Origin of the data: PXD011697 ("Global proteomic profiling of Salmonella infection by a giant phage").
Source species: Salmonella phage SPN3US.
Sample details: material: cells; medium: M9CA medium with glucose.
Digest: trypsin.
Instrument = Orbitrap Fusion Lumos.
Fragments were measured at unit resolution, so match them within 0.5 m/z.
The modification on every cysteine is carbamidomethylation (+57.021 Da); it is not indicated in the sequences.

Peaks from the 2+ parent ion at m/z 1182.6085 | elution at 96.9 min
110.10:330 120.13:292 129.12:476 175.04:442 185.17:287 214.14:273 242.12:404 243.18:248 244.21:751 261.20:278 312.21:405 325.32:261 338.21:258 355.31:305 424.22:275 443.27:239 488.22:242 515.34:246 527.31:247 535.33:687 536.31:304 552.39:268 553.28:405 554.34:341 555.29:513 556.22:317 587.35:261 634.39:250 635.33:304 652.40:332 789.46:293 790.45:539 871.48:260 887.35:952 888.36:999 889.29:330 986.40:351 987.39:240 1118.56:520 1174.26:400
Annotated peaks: no assignments
Peptide call: unidentified
Observed mass: 2363.202 Da